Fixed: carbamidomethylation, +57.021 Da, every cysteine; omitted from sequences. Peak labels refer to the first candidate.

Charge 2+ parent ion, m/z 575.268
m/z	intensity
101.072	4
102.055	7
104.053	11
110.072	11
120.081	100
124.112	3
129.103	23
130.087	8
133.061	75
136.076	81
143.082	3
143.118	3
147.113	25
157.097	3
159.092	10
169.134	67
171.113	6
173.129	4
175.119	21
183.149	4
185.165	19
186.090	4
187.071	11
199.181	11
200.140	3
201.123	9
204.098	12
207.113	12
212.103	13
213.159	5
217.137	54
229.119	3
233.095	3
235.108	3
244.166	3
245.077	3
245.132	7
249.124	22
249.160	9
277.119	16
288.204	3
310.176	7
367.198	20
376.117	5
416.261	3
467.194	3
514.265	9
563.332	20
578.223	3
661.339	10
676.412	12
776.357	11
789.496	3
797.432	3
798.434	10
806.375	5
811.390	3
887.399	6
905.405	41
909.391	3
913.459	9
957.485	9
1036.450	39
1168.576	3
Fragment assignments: imm. E = 102.055 | imm. M = 104.053 | imm. F = 120.081 | y1-H2O = 129.103 | y1-NH3 = 130.087 | imm. Y = 136.076 | y1 = 147.113 | a2 = 217.137 | int(ED) = 245.077 | b2 = 245.132 | y4-NH3²⁺ = 249.124 | y2 = 310.176 | y3 = 367.198 | int(MED) = 376.117 | int(DFFG) = 467.194 | y4 = 514.265 | y5 = 661.339 | y6 = 776.357 | y7-H2O = 887.399 | y7 = 905.405 | y8 = 1036.450
Call: IMEDFFGYK
Match probability: 99%
Modifications: none
Monoisotopic mass: 1148.5212 Da
Intensity explained: 53%
Cleavages seen: 8 of 8
Source protein: cysteine--tRNA ligase (Tb06.3A7.350, Q585F2)
Protein positions: 89-97
Residues the ladder does not order: none

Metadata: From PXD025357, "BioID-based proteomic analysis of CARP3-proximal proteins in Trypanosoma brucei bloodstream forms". Source organism: Trypanosoma brucei. Conditions of this sample: material: cells; time: bloodstream form. Digestion enzyme: trypsin. Acquisition instrument: Q Exactive. Note that fragments of known charge are reported as if singly charged.